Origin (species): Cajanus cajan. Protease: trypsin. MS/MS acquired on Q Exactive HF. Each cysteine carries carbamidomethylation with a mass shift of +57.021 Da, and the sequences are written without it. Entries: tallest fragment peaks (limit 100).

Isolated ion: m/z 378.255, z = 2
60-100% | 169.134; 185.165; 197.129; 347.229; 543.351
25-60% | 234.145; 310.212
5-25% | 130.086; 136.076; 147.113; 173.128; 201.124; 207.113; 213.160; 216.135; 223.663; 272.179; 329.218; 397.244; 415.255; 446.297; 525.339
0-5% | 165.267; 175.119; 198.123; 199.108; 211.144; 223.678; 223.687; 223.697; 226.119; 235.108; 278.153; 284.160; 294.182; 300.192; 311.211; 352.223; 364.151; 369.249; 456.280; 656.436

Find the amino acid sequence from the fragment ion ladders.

The precursor at m/z 378.255, charge 2+, has a neutral mass of 754.495 Da.

The y ions, taken from the C-terminus, build up from water plus a proton (19.018):
y1 147.113: +128.095 = K
y2 234.145: +87.032 = S
y3 347.229: +113.084 = L/I
y4 446.297: +99.068 = V
y5 543.351: +97.054 = P
y6 656.436: +113.085 = L/I
Whole peptide (MH+) minus the last y ion: 99.07 = V

b ions in order from the N-terminus, measured from a proton (1.007):
b2 213.160: +212.153 = perhaps L/I + V (order unknown)
b3 310.212: +97.052 = P

Match: VLPVLSK, calculated mass 754.495 Da. The steps do not tell L from I, so the letters chosen there are not shown by the ladders.

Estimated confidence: confident
Fragment matches:
mz,ion
130.09,y1-NH3
147.11,y1
169.13,PV-CO internal
173.13,LS-CO internal
185.17,a2
197.13,PV internal
201.12,LS internal
211.14,LP internal
213.16,b2
216.14,y2-H2O
234.15,y2
272.18,y5²⁺
300.19,VLS internal
310.21,b3
329.22,y3-H2O
347.23,y3
369.25,precursor-H2O²⁺
397.24,PVLS internal
446.30,y4
525.34,y5-H2O
543.35,y5
656.44,y6